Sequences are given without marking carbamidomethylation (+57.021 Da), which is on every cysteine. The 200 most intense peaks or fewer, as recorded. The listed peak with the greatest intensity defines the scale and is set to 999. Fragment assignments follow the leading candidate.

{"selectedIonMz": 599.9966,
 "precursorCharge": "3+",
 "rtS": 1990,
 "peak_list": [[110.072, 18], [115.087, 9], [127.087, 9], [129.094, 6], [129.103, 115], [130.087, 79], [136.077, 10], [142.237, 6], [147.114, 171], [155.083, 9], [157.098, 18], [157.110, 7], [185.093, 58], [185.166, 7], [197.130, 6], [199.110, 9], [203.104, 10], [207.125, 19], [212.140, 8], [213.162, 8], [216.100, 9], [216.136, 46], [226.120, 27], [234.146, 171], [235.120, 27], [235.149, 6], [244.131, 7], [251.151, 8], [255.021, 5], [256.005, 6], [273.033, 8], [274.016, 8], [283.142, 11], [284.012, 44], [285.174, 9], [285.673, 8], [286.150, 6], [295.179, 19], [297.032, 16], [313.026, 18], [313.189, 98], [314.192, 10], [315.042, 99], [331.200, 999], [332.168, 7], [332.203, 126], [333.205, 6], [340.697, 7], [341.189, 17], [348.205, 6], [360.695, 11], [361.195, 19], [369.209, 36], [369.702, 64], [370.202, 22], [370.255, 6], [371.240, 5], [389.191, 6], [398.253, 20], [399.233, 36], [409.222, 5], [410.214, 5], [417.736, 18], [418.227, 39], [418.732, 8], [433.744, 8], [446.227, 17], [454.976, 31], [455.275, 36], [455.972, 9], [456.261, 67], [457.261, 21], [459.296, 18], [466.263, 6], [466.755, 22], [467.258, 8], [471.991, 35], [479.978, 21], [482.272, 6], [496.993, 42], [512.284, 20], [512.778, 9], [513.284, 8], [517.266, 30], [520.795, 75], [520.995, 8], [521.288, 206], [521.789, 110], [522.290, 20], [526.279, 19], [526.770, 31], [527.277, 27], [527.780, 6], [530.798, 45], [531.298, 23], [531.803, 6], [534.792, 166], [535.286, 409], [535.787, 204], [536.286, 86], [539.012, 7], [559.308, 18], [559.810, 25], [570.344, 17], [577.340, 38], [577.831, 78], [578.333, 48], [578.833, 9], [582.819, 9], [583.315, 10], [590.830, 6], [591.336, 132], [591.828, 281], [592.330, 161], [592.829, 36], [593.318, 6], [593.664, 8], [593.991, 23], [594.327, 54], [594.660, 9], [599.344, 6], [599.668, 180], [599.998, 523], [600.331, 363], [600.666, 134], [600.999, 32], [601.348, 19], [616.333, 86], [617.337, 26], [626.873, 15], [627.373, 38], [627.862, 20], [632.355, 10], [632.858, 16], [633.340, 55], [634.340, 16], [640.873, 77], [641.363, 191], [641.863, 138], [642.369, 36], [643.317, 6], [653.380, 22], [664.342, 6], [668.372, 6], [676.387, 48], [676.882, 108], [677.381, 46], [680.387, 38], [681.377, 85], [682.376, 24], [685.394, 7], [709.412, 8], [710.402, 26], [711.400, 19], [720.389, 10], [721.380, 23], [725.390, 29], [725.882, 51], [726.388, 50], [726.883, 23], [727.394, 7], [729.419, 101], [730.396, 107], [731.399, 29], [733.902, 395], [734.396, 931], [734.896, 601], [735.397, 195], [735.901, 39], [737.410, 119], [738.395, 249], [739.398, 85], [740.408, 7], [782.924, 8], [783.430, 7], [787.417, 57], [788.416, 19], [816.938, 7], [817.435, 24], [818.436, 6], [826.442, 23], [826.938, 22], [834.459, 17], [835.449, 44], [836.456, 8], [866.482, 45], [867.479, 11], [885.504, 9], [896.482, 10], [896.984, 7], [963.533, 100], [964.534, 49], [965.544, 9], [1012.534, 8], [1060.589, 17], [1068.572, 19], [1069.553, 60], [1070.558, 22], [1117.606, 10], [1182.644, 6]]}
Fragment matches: y1 +K = 147.11 | y2 +S = 234.15 | y3 +P = 331.20 | y4 +D = 446.23 | y5 +A = 517.27 | y6 +V = 616.33 | y7 +L = 729.42 | y8 +H = 866.48 | y8^2 = 433.74 | y9 +P = 963.53 | y9^2 = 482.27 | y10 +P = 1060.59 | y10^2 = 530.80 | y11 +G = 1117.61 | y11^2 = 559.31 | b2 +RQ(deam) = 286.15 | b3 +L = 399.23 | b4 +G = 456.26 | b6 +PQ = 681.38 | b6^2 = 341.19 | b7 +G = 738.40 | b7^2 = 369.70 | b8 +P = 835.45 | b8^2 = 418.23 | b9^2 +P = 466.76 | b10 +H = 1069.55 | b10^2 = 535.29 | b11 +L = 1182.64 | b11^2 = 591.83 | b12^2 +V = 641.36 | b13^2 +A = 676.88 | b14^2 +D = 734.40 | b15^2 +P = 782.92 | b16^2 +S = 826.44 | y1-H2O = 129.10 | y1-NH3 = 130.09 | y2-H2O = 216.14 | y3-H2O = 313.19 | y3-H2O^2 = 157.10 | b6-NH3 = 664.34 | b7-H2O = 720.39 | b7-H2O^2 = 360.70 | b8-H2O = 817.44 | b8-H2O^2 = 409.22 | b10-H2O^2 = 526.28 | b10-NH3^2 = 526.77 | b11-H2O^2 = 582.82 | b11-NH3^2 = 583.32 | b12-H2O^2 = 632.36 | b13-NH3^2 = 668.37 | b14-H2O^2 = 725.39 | b14-NH3^2 = 725.88 | a3 = 371.24 | a6 = 653.38 | a7 = 710.40 | precursor-H2O^3 = 593.99 | precursor-NH3^3 = 594.33 | precursor^3 = 600.00 | int(GP-CO) = 127.09 | int(GP) = 155.08 | int(PS) = 185.09 | int(LV-CO) = 185.17 | int(PH-CO) = 207.13 | int(LV) = 213.16 | int(PQ) = 226.12 | int(PH) = 235.12 | int(HL) = 251.15 | int(GPQ) = 283.14 | int(PHL) = 348.21 | int(PHLVAD) = 633.34 | imm. H = 110.07 | y2 13C = 235.15 | y3-H2O 13C = 314.19 | y3 13C = 332.20 | y3 13C2 = 333.21 | b7^2 13C = 370.20 | b8^2 13C = 418.73 | b4 13C = 457.26 | b9^2 13C = 467.26 | b10-NH3^2 13C = 527.28 | b10-NH3^2 13C2 = 527.78 | y10^2 13C = 531.30 | y10^2 13C2 = 531.80 | b10^2 13C = 535.79 | b10^2 13C2 = 536.29 | y11^2 13C = 559.81 | b11^2 13C = 592.33 | b11^2 13C2 = 592.83 | precursor-NH3^3 13C = 594.66 | precursor^3 13C = 600.33 | precursor^3 13C2 = 600.67 | precursor^3 13C3 = 601.00 | y6 13C = 617.34 | int(PHLVAD) 13C = 634.34 | b12^2 13C = 641.86 | b12^2 13C2 = 642.37 | b13^2 13C = 677.38 | b6 13C = 682.38 | a7 13C = 711.40 | b14-NH3^2 13C = 726.39 | b14-NH3^2 13C2 = 726.88 | b14^2 13C = 734.90 | b14^2 13C2 = 735.40 | b14^2 13C3 = 735.90 | b7 13C = 739.40 | b15^2 13C = 783.43 | b8-H2O 13C = 818.44 | b16^2 13C = 826.94 | b8 13C = 836.46 | y8 13C = 867.48 | y9 13C = 964.53 | y9 13C2 = 965.54 | b10 13C = 1070.56
Match: RQ(deam)LGPQGPPHLVADPSK - favoured, 65%; or RQLGPQ(deam)GPPHLVADPSK - outside chance, 35%
Taxon: Homo sapiens

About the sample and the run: Taxonomy: Homo sapiens. Digestion of the proteins employed trypsin. Fragmentation technique: HCD.